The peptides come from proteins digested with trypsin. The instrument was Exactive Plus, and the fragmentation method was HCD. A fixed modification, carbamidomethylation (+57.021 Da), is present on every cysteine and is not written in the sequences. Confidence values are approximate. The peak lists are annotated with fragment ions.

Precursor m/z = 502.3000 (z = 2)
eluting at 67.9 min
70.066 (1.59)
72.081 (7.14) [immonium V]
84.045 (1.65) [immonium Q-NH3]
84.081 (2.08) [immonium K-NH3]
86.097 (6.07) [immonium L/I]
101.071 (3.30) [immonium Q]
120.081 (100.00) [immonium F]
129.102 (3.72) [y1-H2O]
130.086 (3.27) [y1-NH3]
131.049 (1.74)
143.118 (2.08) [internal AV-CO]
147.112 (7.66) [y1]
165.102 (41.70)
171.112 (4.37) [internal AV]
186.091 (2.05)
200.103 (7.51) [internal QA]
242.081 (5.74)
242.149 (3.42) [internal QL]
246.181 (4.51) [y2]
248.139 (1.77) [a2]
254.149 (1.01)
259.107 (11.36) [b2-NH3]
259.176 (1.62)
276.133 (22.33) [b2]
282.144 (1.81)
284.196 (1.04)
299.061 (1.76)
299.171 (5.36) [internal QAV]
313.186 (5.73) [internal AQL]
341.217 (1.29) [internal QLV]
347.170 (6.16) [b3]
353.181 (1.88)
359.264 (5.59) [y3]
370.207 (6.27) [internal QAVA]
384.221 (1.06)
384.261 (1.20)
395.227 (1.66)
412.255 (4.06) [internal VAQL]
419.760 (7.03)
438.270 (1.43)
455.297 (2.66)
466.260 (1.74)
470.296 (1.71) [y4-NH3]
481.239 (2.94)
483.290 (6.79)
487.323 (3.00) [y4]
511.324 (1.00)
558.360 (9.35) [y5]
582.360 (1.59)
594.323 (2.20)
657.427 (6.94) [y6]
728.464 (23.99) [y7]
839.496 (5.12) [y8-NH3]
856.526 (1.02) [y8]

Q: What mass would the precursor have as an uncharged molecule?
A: Mass (neutral) 1002.585 Da, computed as (m/z − 1.00728) × 2.

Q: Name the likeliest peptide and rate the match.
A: FQAVAQLVK 99%

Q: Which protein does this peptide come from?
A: Pyruvate, phosphate dikinase (Moth_0607, Q2RKV2), residues 692 to 700 (other genes whose proteins hold it: 1).

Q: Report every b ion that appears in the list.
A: b2 and b3.